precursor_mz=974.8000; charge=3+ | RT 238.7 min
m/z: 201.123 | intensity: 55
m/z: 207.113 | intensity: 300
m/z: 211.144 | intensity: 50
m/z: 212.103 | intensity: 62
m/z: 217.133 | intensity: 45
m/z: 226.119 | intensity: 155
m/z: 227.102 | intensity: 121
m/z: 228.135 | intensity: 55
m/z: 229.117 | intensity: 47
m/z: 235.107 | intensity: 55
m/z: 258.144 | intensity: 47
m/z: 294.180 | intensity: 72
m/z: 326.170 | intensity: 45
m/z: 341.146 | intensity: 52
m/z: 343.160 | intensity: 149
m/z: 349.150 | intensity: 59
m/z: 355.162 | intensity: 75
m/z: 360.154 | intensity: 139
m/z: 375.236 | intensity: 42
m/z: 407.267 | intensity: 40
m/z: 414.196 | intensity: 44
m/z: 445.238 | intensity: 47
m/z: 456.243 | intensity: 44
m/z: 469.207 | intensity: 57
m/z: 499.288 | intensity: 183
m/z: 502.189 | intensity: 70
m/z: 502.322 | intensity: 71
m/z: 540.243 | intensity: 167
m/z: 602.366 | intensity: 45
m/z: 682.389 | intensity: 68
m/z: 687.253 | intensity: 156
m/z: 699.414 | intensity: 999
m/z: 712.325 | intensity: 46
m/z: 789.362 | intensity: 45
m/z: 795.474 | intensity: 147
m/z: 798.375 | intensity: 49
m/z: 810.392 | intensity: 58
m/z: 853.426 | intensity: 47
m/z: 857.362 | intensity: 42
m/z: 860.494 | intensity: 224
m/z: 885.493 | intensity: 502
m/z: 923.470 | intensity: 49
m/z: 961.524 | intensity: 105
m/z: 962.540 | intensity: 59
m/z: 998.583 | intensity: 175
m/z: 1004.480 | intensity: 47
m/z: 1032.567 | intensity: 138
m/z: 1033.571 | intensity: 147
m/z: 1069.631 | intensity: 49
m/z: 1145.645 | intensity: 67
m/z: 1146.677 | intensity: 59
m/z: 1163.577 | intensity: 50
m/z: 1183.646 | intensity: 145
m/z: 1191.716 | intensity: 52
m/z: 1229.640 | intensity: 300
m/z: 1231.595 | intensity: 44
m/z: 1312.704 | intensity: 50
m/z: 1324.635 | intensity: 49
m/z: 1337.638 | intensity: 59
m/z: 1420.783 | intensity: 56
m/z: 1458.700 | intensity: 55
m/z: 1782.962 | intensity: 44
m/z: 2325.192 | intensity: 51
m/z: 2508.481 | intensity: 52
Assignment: GSGGGDALEFLGYC(+57.02)PQENALWPNLTVR isolated at M+1
Probability: 85%
Competing matches: GSGGGDALEFLGYC(+57.02)PQ(+0.98)ENALWPNLTVR, probability 5%
Deamidation and a 13C precursor both add about 1 Da.
Mods: carbamidomethylation on C14
Chemical formula: C129H193N35O41S
Calculated mass: 2920.3814 Da
Explained intensity: 37%
Bonds covered: 10 of 26
Precursor neutral mass: 2921.378 Da (M+1 peak)
Order not fixed by the main ion series: G1-A7, L8-L11, G12-Q16, N23-L24, T25-R27
What each peak is for the first candidate: 355.162 int(PQE); 375.236 y3; 469.207 int(PQEN); 502.189 b7; 540.243 int(PQENA); 602.366 y5; 682.389 y6-17; 699.414 y6; 885.493 y7; 998.583 y8; 1004.480 b11; 1069.631 y9; 1183.646 y10; 1312.704 y11
Probable second peptide in the scan: GGLDLAFQLATPNEIFLK, 2+, precursor 974.03. Ions: 228.135 b3; 343.160 b4; 407.267 y3; 456.243 b5; 860.494 y7; 1420.783 y12

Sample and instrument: The biological material was derived from Homo sapiens. Digestion protease: trypsin. Fragmented by HCD.